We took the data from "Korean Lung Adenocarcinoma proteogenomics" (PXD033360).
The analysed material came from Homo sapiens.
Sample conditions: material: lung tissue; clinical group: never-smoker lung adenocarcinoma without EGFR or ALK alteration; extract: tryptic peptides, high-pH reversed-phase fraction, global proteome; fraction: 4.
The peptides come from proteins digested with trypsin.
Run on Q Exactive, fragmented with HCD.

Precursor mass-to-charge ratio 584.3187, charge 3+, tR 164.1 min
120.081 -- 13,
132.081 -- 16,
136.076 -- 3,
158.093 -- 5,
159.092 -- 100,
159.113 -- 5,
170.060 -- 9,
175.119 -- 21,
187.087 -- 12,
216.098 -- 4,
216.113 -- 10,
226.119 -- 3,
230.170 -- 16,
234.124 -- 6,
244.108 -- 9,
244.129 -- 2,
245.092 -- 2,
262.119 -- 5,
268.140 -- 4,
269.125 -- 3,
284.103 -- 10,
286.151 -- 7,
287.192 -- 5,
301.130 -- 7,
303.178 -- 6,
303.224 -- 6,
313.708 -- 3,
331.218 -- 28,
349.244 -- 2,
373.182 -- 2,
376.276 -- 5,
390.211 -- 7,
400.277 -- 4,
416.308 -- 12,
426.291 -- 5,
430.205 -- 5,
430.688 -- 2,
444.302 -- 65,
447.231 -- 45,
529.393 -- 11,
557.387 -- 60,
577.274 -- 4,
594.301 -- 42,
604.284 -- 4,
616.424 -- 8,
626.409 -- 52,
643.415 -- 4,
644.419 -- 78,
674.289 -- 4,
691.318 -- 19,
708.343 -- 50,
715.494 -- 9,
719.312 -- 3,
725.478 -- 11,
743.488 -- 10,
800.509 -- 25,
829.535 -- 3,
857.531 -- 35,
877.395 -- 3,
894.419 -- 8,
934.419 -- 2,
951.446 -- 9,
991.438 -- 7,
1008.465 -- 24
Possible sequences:
1. (tmt)-TLLSVGGWNFGSQR	firm, 99%
PTMs: a TMT 6/10/11-plex tag on the N-terminus
Elemental formula: C76[13C]4H124N21[15N]O22
Error: -1.3 ppm
Backbone bonds with an ion: 13 of 13
Observed mass: 1749.934 Da
Annotation: 159.092 [immonium W] | 644.419 [b4] | 444.302 [b2] | 557.387 [b3] | 626.409 [b4-H2O] | 708.343 [y6] | 447.231 [y4] | 594.301 [y5] | 857.531 [b7] | 331.218 [b1] | 800.509 [b6] | 1008.465 [y9] | 175.119 [y1] | 691.318 [y6-NH3] | 230.170 [tag ion] | 120.081 [immonium F] | 416.308 [a2] | 529.393 [a3] | 725.478 [b5-H2O] | 216.113 [int. GW-CO] | 743.488 [b5] | 951.446 [y8] | 244.108 [int. GW] | 715.494 [a5] | 616.424 [a4] | 894.419 [y7] | 286.151 [y2-NH3] | 390.211 [y3] | 301.130 [int. WN] | 991.438 [y9-NH3] | 303.178 [y2] | 303.224 [a1] | 234.124 [int. NF-CO] | 426.291 [b2-H2O] | 158.093 [y1-NH3] | 262.119 [int. NF] | 430.205 [y4-NH3] | 577.274 [y5-NH3] | 216.098 [int. SQ] | 226.119 [int. SVG-H2O] | 829.535 [a7] | 877.395 [y7-NH3] | 373.182 [y3-NH3] | 934.419 [y8-NH3] | 244.129 [int. SVG]